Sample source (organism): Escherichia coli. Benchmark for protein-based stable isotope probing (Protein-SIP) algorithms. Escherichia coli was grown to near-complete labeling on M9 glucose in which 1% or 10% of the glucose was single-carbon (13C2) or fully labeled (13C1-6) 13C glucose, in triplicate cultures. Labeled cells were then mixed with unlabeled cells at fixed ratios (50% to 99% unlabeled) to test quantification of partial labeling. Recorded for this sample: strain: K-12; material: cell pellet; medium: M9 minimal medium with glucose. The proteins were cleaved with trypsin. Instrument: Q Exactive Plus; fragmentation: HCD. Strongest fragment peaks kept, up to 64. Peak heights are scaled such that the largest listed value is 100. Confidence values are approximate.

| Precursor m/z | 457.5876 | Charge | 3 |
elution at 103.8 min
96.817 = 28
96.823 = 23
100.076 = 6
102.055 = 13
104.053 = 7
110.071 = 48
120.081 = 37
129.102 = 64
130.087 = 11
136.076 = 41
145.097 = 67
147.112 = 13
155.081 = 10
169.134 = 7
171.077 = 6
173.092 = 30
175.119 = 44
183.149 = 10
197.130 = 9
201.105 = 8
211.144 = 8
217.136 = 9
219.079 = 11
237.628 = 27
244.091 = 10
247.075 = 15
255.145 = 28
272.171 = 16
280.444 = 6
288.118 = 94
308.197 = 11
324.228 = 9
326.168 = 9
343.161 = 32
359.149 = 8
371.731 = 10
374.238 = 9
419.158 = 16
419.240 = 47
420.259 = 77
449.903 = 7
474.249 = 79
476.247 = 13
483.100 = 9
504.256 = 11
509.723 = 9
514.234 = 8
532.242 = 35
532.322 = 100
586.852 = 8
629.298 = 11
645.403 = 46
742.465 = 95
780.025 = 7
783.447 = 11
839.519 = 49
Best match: TADMIPPLLFPR
Certainty: 99%
Modifications: none
Chemical formula: C64H103N15O16S
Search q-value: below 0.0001
Neutral mass: 1369.741 Da
Residues whose order the peaks leave open: T1-A2
Peak labels:
y4+: 532.322
y6+: 742.465
b3+: 288.118
y7++: 420.259
a2+: 145.097
y7+: 839.519
y3+: 419.240
y5+: 645.403
y1+: 175.119
Imm-F: 120.081
b5+: 532.242
b2+: 173.092
y2-NH3+: 255.145
y2+: 272.171
b4+: 419.158
internal-DM: 247.075
b6+: 629.298
internal-DM-CO: 219.079
internal-IPP: 308.197
b2-H2O+: 155.081
internal-IP-CO: 183.149
y6++: 371.731
internal-PLL: 324.228
b5-H2O+: 514.234
internal-IP: 211.144
Imm-M: 104.053